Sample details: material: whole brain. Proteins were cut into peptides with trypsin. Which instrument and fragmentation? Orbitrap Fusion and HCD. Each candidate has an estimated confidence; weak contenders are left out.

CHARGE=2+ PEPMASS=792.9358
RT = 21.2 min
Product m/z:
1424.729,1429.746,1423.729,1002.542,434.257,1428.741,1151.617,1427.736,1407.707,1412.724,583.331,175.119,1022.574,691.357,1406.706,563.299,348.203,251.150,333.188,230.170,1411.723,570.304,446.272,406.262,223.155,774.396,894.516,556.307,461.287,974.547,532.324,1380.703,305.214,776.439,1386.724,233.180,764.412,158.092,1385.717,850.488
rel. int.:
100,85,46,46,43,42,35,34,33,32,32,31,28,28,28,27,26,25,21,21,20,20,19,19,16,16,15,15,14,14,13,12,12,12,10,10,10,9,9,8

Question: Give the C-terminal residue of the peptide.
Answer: Residue: arginine (R).

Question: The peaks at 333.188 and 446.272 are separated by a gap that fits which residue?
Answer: The spacing comes out at 113.084. That corresponds to leucine or isoleucine (L/I), residue mass 113.084.

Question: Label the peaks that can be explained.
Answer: {"y1-NH3": 158.092, "y1": 175.119, "tag ion": 305.214, "y3": 333.188, "PLH internal": 348.203, "a1": 406.262, "b1": 434.257, "y4": 446.272, "PLHI internal": 461.287, "PLHIA internal": 532.324, "b2": 563.299, "b7++": 570.304, "y5": 583.331, "b3": 691.357, "b4-H2O": 774.396, "y7-NH3": 776.439, "y8": 894.516, "a6": 974.547, "b6": 1002.542, "y9": 1022.574, "y10": 1151.617}

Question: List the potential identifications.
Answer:
1) [TMTpro]-EEQTPLHIASR [very strong]

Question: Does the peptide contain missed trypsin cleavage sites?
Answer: Missed cleavages: none.